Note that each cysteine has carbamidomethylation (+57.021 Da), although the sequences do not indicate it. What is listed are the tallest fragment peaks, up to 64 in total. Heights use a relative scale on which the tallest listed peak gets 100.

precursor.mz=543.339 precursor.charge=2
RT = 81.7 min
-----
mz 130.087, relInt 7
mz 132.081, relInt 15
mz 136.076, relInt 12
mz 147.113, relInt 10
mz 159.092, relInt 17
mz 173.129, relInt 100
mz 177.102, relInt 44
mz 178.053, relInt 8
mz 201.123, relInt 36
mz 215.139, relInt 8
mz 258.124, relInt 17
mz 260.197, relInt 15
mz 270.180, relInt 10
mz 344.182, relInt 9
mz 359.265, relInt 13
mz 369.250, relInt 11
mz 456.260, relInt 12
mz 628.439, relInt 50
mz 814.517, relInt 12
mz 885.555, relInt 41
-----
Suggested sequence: SLAWLK[Formyl]VLK [0.90]
Elemental formula: C53H88N12O12; Share of listed intensity explained: 79%; Backbone bonds with an ion: 6 of 8; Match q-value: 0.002
Fragment ions: 130.09: y1-NH3+; 147.11: y1+; 159.09: W immonium; 173.13: a2+; 201.12: b2+; 258.12: int. AW; 260.20: y2+; 270.18: int. LK[Formyl]; 359.27: y3+; 369.25: int. LK[Formyl]V; 456.26: int. WLK[Formyl]; 628.44: y5+; 814.52: y6+; 885.56: y7+

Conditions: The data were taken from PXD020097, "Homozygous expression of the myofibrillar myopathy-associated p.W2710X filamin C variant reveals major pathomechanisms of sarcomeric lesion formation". The sample derives from Mus musculus. Enzyme used for proteolysis: trypsin. The instrument was Q Exactive.